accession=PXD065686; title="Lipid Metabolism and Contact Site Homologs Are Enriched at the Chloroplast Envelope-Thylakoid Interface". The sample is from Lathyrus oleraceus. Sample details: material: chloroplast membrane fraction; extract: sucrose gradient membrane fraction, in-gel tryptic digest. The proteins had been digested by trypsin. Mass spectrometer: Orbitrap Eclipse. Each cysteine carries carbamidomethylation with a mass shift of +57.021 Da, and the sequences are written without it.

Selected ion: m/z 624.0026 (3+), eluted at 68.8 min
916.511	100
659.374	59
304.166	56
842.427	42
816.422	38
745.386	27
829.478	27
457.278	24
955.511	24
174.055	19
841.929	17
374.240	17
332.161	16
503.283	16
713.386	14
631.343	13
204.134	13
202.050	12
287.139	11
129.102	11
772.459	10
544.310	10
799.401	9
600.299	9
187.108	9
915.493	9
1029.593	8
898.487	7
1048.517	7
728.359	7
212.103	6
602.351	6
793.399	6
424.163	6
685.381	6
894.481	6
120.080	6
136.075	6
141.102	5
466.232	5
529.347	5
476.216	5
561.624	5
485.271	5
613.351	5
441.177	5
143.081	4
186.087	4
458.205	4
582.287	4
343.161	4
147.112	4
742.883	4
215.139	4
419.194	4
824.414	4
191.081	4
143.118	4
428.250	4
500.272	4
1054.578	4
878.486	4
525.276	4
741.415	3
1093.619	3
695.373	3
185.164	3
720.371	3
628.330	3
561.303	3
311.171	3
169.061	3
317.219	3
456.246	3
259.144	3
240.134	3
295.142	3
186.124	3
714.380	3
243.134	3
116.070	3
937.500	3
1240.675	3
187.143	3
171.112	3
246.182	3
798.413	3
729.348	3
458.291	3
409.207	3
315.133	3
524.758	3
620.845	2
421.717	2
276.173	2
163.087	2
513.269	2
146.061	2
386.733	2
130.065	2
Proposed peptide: DVQKEIEIVANSSPNVK 0.99
Formula: C80H136N22O29 | Monoisotopic mass: 1868.9844 Da | Error: +0.9 ppm | Explained intensity: 32% | Bond coverage: 12 of 16 | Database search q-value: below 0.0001 | Precursor neutral mass: 1868.986 Da | Residues the ladder does not order: D1-Q3, K4-E5, P14-N15
Identified fragments:
* 129.102 = y1-H2O
* 147.112 = y1
* 187.108 = a2
* 246.182 = y2
* 311.171 = int PNV
* 343.161 = b3
* 421.717 = b7^2+
* 457.278 = y4
* 485.271 = int VQKE
* 500.272 = int KEIE
* 544.310 = y5
* 582.287 = b5-H2O
* 600.299 = b5
* 631.343 = y6
* 695.373 = b6-H2O
* 713.386 = b6
* 728.359 = y7-NH3
* 745.386 = y7
* 798.413 = y8-H2O
* 799.401 = y8-NH3
* 816.422 = y8
* 824.414 = b7-H2O
* 842.427 = b7
* 915.493 = y9
* 937.500 = b8-H2O
* 955.511 = b8
* 1054.578 = b9